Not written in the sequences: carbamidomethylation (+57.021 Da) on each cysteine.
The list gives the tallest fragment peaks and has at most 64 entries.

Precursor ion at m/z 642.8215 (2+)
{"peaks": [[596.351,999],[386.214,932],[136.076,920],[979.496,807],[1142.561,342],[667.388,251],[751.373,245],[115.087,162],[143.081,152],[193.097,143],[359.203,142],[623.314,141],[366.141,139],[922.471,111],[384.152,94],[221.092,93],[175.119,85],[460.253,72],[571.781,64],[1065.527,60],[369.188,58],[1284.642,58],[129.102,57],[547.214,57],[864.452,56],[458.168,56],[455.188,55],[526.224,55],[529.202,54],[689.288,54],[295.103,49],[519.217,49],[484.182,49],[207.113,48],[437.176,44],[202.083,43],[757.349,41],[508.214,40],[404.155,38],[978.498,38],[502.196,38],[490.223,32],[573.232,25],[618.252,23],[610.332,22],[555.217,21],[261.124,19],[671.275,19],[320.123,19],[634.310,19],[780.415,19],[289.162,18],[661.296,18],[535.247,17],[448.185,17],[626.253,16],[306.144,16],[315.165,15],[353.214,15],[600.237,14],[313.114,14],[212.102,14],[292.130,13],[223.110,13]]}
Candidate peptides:
#1 AAYGN(-nh3)GTAPIPNR - medium
Measured neutral mass: 1283.628 Da
Assigned peaks: 115.09: a2, 136.08: imm Y, 143.08: b2, 175.12: y1, 193.10: internal-YG-CO, 212.10: internal-PN, 221.09: internal-YG, 289.16: y2, 292.13: internal-AYG, 306.14: b3, 313.11: internal-GN(-nh3)GT, 369.19: y3-NH3, 386.21: y3, 571.78: y11^2, 596.35: y5, 600.24: b7-H2O, 618.25: b7, 634.31: parent-NH3^2, 661.30: a8, 667.39: y6, 671.28: b8-H2O, 689.29: b8, 922.47: y9, 979.50: y10, 1142.56: y11

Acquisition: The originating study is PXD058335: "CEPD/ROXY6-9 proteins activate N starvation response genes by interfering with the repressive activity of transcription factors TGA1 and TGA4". Material from Arabidopsis thaliana was analysed. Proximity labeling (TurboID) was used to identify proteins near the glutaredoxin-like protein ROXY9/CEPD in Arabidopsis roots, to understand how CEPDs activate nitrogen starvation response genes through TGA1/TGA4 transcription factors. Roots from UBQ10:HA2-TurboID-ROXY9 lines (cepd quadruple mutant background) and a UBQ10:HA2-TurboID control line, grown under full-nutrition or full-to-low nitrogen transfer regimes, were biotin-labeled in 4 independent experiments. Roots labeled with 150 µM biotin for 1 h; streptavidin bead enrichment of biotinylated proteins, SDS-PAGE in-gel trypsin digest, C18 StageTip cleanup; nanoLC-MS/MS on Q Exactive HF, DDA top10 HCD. Sample conditions: strain: Col-0; material: root; treatment: biotin 150 µM, 1 h; extract: streptavidin pull-down of biotinylated proteins. The protease here was trypsin. Note that the instrument was Q Exactive HF. Fragment m/z values are singly charged equivalents where a charge could be assigned, and as recorded otherwise.